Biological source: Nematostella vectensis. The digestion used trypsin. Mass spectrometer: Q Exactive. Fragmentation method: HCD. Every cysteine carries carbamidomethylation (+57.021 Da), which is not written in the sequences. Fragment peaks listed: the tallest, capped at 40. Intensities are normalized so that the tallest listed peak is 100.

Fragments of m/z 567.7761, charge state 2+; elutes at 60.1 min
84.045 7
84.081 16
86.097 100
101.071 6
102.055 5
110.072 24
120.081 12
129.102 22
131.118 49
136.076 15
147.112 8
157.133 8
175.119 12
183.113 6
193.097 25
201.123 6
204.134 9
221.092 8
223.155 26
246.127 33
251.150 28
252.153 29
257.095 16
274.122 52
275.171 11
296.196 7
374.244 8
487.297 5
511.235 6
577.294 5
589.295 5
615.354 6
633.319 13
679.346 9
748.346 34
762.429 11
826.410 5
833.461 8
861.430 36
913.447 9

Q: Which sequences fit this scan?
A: {"LCLN[+0.9840]GSDVAGK": "firm"}

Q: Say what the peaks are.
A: 147.112 y1, 204.134 y2, 275.171 y3, 633.319 y7, 748.346 y8, 861.430 y9, 511.235 y10^2, 274.122 b2, 129.102 y1-H2O, 246.127 a2, 84.081 K-NH3 immonium, 86.097 L/I immonium

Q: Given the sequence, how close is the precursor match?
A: Taking 567.7766 as the calculated m/z, the error equals -0.9 ppm.

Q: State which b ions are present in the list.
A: b2.

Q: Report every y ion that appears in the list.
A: y1, y2, y3, y7, y8, y9 and y10.

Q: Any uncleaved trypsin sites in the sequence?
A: No missed sites.